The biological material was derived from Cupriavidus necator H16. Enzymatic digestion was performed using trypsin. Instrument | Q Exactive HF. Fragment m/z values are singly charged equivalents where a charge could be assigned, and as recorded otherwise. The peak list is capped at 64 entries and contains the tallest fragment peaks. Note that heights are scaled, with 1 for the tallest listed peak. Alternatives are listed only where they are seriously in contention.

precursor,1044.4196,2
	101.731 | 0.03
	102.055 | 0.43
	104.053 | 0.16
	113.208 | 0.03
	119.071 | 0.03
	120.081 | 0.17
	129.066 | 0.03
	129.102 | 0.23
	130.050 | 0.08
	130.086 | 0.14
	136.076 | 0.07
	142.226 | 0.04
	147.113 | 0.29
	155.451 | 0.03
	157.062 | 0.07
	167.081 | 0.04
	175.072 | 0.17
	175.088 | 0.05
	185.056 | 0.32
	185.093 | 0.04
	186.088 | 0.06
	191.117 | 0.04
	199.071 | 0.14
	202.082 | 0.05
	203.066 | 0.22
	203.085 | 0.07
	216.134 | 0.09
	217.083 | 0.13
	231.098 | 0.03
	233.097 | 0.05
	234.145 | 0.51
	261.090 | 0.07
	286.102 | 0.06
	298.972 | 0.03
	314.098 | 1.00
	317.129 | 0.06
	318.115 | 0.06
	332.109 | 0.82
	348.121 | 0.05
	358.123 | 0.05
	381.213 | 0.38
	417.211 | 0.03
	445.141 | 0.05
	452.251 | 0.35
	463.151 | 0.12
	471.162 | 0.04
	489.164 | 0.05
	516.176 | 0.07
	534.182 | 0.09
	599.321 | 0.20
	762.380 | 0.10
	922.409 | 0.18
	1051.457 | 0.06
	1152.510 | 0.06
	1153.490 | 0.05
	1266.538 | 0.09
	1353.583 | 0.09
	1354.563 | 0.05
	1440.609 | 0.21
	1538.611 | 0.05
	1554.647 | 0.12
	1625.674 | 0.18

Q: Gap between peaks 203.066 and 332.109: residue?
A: Difference 129.043, in line with glutamate (E) (residue mass 129.043).

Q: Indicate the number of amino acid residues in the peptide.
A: Its length is 18 residues.

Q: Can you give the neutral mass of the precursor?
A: Using (m/z − 1.00728) × 2, the mass is 2086.825 Da.

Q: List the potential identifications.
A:
- DSEMANSSNTEC(cam)YFAFSK | 99%

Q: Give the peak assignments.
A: 102.055 = imm(E), 104.053 = imm(M), 120.081 = imm(F), 129.102 = y1-H2O, 130.086 = y1-NH3, 136.076 = imm(Y), 147.113 = y1, 175.072 = a2, 175.088 = int MA-CO, 185.056 = b2-H2O, 186.088 = int AN, 199.071 = int SE-H2O, 202.082 = int NS, 203.066 = b2, 203.085 = int MA, 216.134 = y2-H2O, 217.083 = int SE, 231.098 = int TE, 233.097 = int EM-CO, 234.145 = y2, 261.090 = int EM, 314.098 = b3-H2O, 317.129 = int MAN, 332.109 = b3, 348.121 = int SEM, 381.213 = y3, 445.141 = b4-H2O, 452.251 = y4, 463.151 = b4, 516.176 = b5-H2O, 534.182 = b5, 599.321 = y5, 762.380 = y6, 922.409 = y7, 1051.457 = y8, 1152.510 = y9, 1266.538 = y10, 1353.583 = y11, 1440.609 = y12, 1554.647 = y13, 1625.674 = y14